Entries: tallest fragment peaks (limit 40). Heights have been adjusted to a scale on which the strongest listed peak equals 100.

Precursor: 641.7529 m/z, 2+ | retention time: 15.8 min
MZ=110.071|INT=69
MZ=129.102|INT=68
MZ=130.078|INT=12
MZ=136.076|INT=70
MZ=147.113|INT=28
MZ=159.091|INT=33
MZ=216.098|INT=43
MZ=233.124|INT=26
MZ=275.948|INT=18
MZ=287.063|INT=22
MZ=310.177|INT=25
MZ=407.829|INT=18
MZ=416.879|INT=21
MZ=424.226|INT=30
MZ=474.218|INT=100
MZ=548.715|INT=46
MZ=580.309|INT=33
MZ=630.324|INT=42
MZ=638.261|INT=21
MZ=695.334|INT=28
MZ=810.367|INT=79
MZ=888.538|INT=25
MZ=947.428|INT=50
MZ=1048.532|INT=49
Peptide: WC[+45.9877]HDN[+0.9840]GVNYK
Conf.: confident, 98%
Molecular formula: C55H75N15O17S2
Theoretical neutral mass: 1281.4907 Da
Mass error: +0.4 ppm
Backbone bonds with an ion: 8 of 9
Neutral mass: 1281.491 Da
Order not shown by the fragments: G6-V7
Ions assigned: imm(H) at 110.071, y1-18 at 129.102, imm(Y) at 136.076, y1 at 147.113, imm(W) at 159.091, int(C[+45.9877]H) at 287.063, y2 at 310.177, y3 at 424.226, y8^2 at 474.218, y9^2 at 548.715, y5 at 580.309, y6 at 695.334, y7 at 810.367, y8 at 947.428

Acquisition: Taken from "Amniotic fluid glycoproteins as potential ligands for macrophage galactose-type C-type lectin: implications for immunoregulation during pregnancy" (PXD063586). Organism: Homo sapiens. The sample: material: amniotic fluid. Protease used: trypsin. Tandem mass spectra were obtained on Orbitrap Exploris 480.